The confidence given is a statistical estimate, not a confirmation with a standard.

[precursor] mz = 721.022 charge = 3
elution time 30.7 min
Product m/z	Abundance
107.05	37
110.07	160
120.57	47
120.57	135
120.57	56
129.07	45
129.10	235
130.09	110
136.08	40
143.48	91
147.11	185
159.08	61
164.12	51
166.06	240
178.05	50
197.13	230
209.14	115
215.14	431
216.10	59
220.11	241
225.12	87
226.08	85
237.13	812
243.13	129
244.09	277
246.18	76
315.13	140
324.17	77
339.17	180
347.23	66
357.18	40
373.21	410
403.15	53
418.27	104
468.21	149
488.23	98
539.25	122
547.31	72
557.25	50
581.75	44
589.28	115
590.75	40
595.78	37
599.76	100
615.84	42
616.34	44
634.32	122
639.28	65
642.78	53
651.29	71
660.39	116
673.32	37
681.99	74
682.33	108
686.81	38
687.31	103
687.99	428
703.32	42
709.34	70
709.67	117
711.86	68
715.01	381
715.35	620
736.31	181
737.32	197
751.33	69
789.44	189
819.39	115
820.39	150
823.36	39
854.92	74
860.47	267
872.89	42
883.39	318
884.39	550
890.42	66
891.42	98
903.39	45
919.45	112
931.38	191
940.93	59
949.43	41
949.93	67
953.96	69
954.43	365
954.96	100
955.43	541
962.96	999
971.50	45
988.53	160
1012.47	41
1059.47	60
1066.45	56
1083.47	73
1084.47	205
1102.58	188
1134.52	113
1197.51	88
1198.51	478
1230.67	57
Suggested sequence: VHSEE(cam)YEKNQAEIEATVK (prob. 75%); VHSE(cam)EYEKNQAEIEATVK (prob. 10%); VHSEEYE(cam)KNQAEIEATVK (prob. 5%)
These differ only in where the modification sits.
Protein match: Mitotic chromosome and X-chromosome-associated protein mix-1 (mix-1, Q09591)
Protein positions: 762-779
Species: Caenorhabditis elegans
Marked peaks for the leading candidate: immonium H (110.07), y(1)-H2O (129.10), y(1)-NH3 (130.09), immonium Y (136.08), y(1) (147.11), a(2) (209.14), int. EI-CO (215.14), int. EI-H2O (225.12), b(2) (237.13), int. EI (243.13), y(2) (246.18), b(3) (324.17), y(3) (347.23), int. SEE(cam) (403.15), y(4) (418.27), y(5) (547.31), y(11)++ (615.84), y(11)++ iso1 (616.34), b(5) (639.28), b(10)-NH3++ (642.78), b(10)++ (651.29), y(6) (660.39), b(11)++ (686.81), y(17)+++ (687.99), precursor-H2O+++ (715.01), precursor-NH3+++ (715.35), b(12)++ (751.33), y(7) (789.44), y(14)++ (854.92), y(8) (860.47), a(7) (903.39), y(15)++ (919.45), b(7) (931.38), b(16)-H2O++ (949.43), b(16)-H2O++ iso1 (949.93), y(16)-H2O++ (953.96), y(16)++ (962.96), y(9)-NH3 (971.50), y(9) (988.53), b(8) (1059.47), y(10) (1102.58), y(11) (1230.67)

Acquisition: Source organism: Caenorhabditis elegans. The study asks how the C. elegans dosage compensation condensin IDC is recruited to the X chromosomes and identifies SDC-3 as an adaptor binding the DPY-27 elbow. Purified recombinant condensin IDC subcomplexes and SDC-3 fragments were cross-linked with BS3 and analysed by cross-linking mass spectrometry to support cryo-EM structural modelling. The sample was digested using trypsin. Acquisition instrument: Orbitrap Ascend.